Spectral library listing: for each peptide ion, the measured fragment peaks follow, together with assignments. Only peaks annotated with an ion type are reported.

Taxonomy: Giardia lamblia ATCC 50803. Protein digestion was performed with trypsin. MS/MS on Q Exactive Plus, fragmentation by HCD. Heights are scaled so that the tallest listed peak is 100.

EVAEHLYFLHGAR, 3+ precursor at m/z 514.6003
1. peak 110.072 64 (H immonium)
2. peak 120.081 100 (F immonium)
3. peak 136.076 98 (Y immonium)
4. peak 175.119 46 (y(1)+)
5. peak 201.123 98 (a(2)+)
6. peak 220.622 28 (y(4)++)
7. peak 229.118 35 (b(2)+)
8. peak 303.178 36 (y(3)+)
9. peak 440.237 41 (y(4)+)
10. peak 508.596 24 (p-H2O+++)
11. peak 557.300 20 (y(9)++)
12. peak 648.335 49 (y(11)-H2O++)
13. peak 661.328 19 (b(6)-H2O+)
14. peak 863.451 29 (y(7)+)
Posterior probability: 0.99

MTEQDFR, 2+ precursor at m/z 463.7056
1. peak 74.061 12 (T immonium)
2. peak 84.045 16 (E-H2O immonium)
3. peak 88.040 16 (D immonium)
4. peak 101.071 8 (Q immonium)
5. peak 102.055 29 (E immonium)
6. peak 104.053 100 (M immonium)
7. peak 120.081 15 (F immonium)
8. peak 175.119 20 (y(1)+)
9. peak 205.100 37 (a(2)+)
10. peak 215.085 14 (b(2)-H2O+)
11. peak 233.096 14 (b(2)+)
12. peak 322.187 52 (y(2)+)
13. peak 437.214 9 (y(3)+)
14. peak 565.273 22 (y(4)+)
15. peak 694.315 35 (y(5)+)
16. peak 795.363 33 (y(6)+)
Posterior probability: 0.99

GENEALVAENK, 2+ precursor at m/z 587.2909
1. peak 84.045 46 (E-H2O immonium)
2. peak 84.081 26 (K-NH3 immonium)
3. peak 86.097 100 (L/I immonium)
4. peak 87.056 44 (N immonium)
5. peak 102.055 54 (E immonium)
6. peak 129.102 46 (y(1)-H2O+)
7. peak 159.076 60 (a(2)+)
8. peak 187.071 58 (b(2)+)
9. peak 261.155 66 (y(2)+)
10. peak 301.114 20 (b(3)+)
11. peak 315.129 39 (internal NEA)
12. peak 390.199 22 (y(3)+)
13. peak 461.235 95 (y(4)+)
14. peak 560.304 71 (y(5)+)
15. peak 578.286 41 (p-H2O++)
16. peak 673.388 81 (y(6)+)
17. peak 744.425 69 (y(7)+)
18. peak 987.510 27 (y(9)+)
Posterior probability: 0.99

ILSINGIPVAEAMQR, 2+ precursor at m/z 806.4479
1. peak 173.129 6 (internal LS-CO)
2. peak 175.119 6 (y(1)+)
3. peak 197.129 3 (internal PV)
4. peak 199.181 13 (a(2)+)
5. peak 201.123 7 (internal LS)
6. peak 227.175 11 (b(2)+)
7. peak 285.156 9 (internal ING)
8. peak 296.196 12 (b(3)-H2O+)
9. peak 314.207 10 (b(3)+)
10. peak 372.187 5 (internal SING)
11. peak 398.241 5 (internal INGI)
12. peak 505.256 4 (y(4)+)
13. peak 580.344 7 (b(6)-H2O+)
14. peak 598.361 5 (b(6)+)
15. peak 705.334 4 (y(6)+)
16. peak 901.456 100 (y(8)+)
17. peak 1071.562 12 (y(10)+)
18. peak 1185.605 18 (y(11)+)
19. peak 1385.725 7 (y(13)+)
Posterior probability: 0.99

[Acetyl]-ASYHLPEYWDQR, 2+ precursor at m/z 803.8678
1. peak 136.076 22 (Y immonium)
2. peak 175.119 7 (y(1)+)
3. peak 183.149 6 (internal LP-CO)
4. peak 211.144 8 (internal LP)
5. peak 223.155 10 (internal HL-CO)
6. peak 251.150 13 (internal HL)
7. peak 286.151 3 (y(2)-NH3+)
8. peak 301.129 3 (internal YH)
9. peak 303.177 47 (y(2)+)
10. peak 346.140 4 (b(3)-H2O+)
11. peak 473.214 16 (a(4)+)
12. peak 501.208 74 (b(4)+)
13. peak 586.299 5 (a(5)+)
14. peak 614.293 23 (b(5)+)
15. peak 622.295 3 (y(9)++)
16. peak 767.345 8 (y(5)+)
17. peak 993.441 100 (y(7)+)
18. peak 1106.527 25 (y(8)+)
19. peak 1243.585 8 (y(9)+)
20. peak 1304.559 4 (b(10)+)
Posterior probability: 0.99